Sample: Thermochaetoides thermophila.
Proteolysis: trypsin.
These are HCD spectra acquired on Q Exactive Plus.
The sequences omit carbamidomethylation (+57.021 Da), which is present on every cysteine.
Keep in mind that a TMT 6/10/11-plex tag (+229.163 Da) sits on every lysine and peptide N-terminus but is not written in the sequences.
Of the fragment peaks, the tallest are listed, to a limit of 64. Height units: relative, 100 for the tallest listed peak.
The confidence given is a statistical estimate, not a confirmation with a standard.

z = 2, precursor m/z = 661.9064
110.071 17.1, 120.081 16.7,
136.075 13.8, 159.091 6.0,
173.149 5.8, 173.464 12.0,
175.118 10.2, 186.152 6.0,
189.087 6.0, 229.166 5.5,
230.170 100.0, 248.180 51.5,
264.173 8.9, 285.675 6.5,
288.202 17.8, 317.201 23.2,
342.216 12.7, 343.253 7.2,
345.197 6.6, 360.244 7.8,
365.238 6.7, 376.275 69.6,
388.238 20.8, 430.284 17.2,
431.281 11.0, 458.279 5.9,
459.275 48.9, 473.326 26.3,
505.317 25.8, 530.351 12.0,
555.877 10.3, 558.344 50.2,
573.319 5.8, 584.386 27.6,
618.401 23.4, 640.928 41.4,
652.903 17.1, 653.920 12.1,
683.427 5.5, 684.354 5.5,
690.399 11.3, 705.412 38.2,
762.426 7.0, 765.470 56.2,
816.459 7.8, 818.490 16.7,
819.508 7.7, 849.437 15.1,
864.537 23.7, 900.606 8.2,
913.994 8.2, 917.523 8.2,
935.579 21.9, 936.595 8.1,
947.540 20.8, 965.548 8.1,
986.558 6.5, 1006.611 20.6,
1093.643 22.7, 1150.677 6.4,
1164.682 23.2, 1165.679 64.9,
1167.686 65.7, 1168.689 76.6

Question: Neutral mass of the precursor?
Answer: Neutral mass = 2 × (m/z − 1.00728) = 1321.798 Da.

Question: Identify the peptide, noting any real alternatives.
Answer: SAAVFLEK (99%)

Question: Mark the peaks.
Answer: immonium F 120.081 | whole tag 230.170 | b1+ 317.201 | a2+ 360.244 | y1+ 376.275 | b2+ 388.238 | a3+ 431.281 | b3+ 459.275 | y2+ 505.317 | a4+ 530.351 | b4+ 558.344 | y3+ 618.401 | prec-H2O++ 652.903 | b5+ 705.412 | y4+ 765.470 | b6+ 818.490 | y5+ 864.537 | y6+ 935.579 | b7+ 947.540 | y7+ 1006.611

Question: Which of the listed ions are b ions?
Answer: b1, b2, b3, b4, b5, b6 and b7.

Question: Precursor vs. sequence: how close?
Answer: The mass error is -2.2 ppm, as the calculated m/z is 661.9078.

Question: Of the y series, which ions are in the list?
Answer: y1, y2, y3, y4, y5, y6 and y7.